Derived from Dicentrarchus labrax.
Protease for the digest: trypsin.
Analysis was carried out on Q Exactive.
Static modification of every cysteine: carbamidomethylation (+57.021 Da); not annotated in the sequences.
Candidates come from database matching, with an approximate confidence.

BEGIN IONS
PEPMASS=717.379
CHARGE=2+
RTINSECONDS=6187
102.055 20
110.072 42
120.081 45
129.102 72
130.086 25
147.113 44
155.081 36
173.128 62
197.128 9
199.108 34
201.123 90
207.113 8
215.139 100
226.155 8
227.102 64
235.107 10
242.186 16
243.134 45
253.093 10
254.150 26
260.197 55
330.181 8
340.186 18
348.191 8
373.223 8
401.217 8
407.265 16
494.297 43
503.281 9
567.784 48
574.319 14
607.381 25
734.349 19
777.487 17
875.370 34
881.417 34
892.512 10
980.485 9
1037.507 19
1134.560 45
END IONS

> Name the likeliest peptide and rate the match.
SLVPGVFCAGADLK
Confidence in the match: 99%

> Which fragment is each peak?
120.08 is imm F, 129.10 is y1-H2O, 130.09 is y1-NH3, 147.11 is y1, 155.08 is int. PG, 173.13 is a2, 197.13 is int. VP, 201.12 is b2, 242.19 is y2-H2O, 254.15 is int. VPG, 260.20 is y2, 401.22 is int. PGVF, 503.28 is y5, 567.78 is y11^2+, 574.32 is y6, 734.35 is y7, 881.42 is y8, 980.49 is y9, 1037.51 is y10, 1134.56 is y11

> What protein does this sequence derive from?
Enoyl CoA hydratase domain containing 2 (echdc2, A0A8P4GA63), residues 124 to 137.

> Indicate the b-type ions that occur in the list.
b2.